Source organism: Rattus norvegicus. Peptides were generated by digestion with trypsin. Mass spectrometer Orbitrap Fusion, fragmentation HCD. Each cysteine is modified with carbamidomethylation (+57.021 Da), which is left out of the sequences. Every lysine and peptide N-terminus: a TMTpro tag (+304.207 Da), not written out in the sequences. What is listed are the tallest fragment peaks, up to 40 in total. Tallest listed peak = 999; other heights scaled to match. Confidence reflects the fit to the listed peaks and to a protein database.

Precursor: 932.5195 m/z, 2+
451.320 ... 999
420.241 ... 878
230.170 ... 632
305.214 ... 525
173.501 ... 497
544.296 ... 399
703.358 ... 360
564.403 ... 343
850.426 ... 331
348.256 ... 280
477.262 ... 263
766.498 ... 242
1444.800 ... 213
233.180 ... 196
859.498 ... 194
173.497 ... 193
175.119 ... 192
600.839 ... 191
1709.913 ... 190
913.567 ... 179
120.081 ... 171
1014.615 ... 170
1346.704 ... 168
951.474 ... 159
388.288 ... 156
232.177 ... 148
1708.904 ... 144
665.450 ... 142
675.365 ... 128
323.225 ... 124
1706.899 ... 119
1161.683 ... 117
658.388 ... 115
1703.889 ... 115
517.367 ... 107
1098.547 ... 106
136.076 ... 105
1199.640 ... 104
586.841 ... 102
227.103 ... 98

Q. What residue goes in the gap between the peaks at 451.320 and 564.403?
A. Observed 113.083, residue mass 113.084, matched to leucine or isoleucine (L/I).

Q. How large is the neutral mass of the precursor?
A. From (m/z − 1.00728) × 2 we get 1863.024 Da.

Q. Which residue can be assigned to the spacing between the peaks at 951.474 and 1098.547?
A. gap=147.073; residue=phenylalanine (F); residue mass=147.068

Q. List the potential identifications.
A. DGPEFTFTTLK 99%

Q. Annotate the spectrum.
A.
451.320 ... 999 y1
420.241 ... 878 b1
230.170 ... 632 ?
305.214 ... 525 whole tag
173.501 ... 497 ?
544.296 ... 399 ?
703.358 ... 360 b4
564.403 ... 343 y2
850.426 ... 331 b5
348.256 ... 280 ?
477.262 ... 263 b2
766.498 ... 242 y4
1444.800 ... 213 y10
233.180 ... 196 ?
859.498 ... 194 ?
173.497 ... 193 ?
175.119 ... 192 ?
600.839 ... 191 ?
1709.913 ... 190 ?
913.567 ... 179 y5
120.081 ... 171 imm F
1014.615 ... 170 y6
1346.704 ... 168 ?
951.474 ... 159 b6
388.288 ... 156 ?
232.177 ... 148 ?
1708.904 ... 144 ?
665.450 ... 142 y3
675.365 ... 128 a4
323.225 ... 124 ?
1706.899 ... 119 ?
1161.683 ... 117 y7
658.388 ... 115 ?
1703.889 ... 115 ?
517.367 ... 107 ?
1098.547 ... 106 b7
136.076 ... 105 ?
1199.640 ... 104 ?
586.841 ... 102 ?
227.103 ... 98 PE internal

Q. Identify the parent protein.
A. Interleukin-6 receptor subunit beta (Il6st, P40190), residues 601 to 611.

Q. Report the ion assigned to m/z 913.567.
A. At m/z 913.567 the ion is y5, which denotes the last 5 residues (FTTLK), charge 1+.

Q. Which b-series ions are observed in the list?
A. b1, b2, b4, b5, b6 and b7.

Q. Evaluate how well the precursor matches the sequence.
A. theoretical_mz=932.5210; error=-1.6 ppm.